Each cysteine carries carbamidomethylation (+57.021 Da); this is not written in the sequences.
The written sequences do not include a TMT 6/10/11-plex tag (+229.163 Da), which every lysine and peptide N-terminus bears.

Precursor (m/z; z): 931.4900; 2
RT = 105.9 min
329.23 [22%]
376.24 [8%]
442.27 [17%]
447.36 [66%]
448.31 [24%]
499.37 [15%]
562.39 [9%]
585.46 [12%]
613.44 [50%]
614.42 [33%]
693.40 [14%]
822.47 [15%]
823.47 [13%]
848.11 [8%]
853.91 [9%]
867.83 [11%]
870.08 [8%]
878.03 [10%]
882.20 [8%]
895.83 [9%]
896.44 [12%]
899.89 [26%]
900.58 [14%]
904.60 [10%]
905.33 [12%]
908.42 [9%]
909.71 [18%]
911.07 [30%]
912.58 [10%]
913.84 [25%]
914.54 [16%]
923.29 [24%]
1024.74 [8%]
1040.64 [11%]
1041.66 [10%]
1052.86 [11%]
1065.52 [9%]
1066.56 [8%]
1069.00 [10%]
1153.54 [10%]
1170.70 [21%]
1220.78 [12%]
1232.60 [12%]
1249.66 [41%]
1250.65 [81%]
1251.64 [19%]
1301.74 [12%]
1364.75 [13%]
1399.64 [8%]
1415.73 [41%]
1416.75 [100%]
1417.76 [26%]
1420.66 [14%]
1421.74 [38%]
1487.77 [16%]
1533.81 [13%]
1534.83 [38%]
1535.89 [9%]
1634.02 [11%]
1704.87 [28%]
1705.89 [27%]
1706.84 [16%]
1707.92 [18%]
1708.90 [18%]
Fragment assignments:
447.36  y2
613.44  b4
1249.66  y9
1415.73  b11
448.31  y2 iso1
329.23  b1
442.27  b2
822.47  y5
499.37  b3
1420.66  y11
693.40  y4
1533.81  y12
585.46  a4
1232.60  y9-NH3
1040.64  b8
562.39  y3
1065.52  y7
376.24  y1
Suggested sequence: VLGNPSNEEMN(deam)AK
Posterior probability: 98%
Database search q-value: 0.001 | From protein: Myosin light chain 1/3, skeletal muscle isoform (Myl1, P05977) | Location: 88-100 | Organism: Mus musculus | Measured neutral mass: 1860.965 Da

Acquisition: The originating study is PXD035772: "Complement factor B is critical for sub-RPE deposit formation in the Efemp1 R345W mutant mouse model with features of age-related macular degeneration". Sample: Mus musculus. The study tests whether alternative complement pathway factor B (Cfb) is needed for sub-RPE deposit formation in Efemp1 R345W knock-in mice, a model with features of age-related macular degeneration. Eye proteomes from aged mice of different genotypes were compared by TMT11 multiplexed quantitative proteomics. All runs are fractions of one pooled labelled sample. Protease for the digest: trypsin. The fragmentation method was CID, and the measurements were made on Orbitrap Fusion Lumos. The fragment scans are low resolution (about ±0.5 m/z).